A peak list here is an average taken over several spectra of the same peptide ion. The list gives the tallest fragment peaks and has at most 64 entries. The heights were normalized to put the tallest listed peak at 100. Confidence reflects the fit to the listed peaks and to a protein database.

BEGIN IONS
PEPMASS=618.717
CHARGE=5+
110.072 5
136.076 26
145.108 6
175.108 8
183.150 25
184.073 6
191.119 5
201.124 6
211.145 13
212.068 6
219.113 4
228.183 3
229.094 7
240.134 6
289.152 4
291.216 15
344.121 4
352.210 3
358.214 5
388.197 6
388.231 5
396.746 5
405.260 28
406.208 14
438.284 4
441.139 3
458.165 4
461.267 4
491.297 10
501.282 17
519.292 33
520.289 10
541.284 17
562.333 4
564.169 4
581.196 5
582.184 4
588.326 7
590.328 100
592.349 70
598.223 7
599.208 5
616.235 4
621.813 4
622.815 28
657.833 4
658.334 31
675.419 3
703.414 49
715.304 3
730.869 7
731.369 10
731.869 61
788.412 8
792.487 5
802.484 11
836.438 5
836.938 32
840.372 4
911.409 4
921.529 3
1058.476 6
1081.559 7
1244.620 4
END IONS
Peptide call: (itraq4)-SSSLALVGTNNNDPIFAYC(cam)EK(itraq4)DNK(itraq4)
Probability correct: 99%
Elemental formula: C125[13C]9H213N34[15N]3O44S | Order not shown by the fragments: S1-S3, G8-D13
Explained peaks: 136.076 = imm. Y; 145.108 = tag ion; 183.150 = internal-PI-CO; 191.119 = internal-FA-CO; 201.124 = internal-SL; 211.145 = internal-PI; 219.113 = internal-FA; 229.094 = internal-NN; 291.216 = y1; 344.121 = internal-NND; 358.214 = internal-PIF; 388.197 = b3-H2O; 388.231 = y2-NH3; 396.746 = y4 2+; 405.260 = y2; 406.208 = b3; 458.165 = internal-NNND; 461.267 = y5 2+; 491.297 = a4; 501.282 = b4-H2O; 519.292 = b4; 520.289 = y3; 541.284 = y6 2+; 562.333 = a5; 590.328 = b5; 622.815 = y7 2+; 658.334 = y8 2+; 675.419 = a6; 703.414 = b6; 731.869 = y9 2+; 788.412 = y10 2+; 792.487 = y4; 802.484 = b7; 836.938 = y11 2+; 921.529 = y5; 1081.559 = y6; 1244.620 = y7

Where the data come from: Origin (species): Plasmodium falciparum. Ion dissociation was performed by HCD.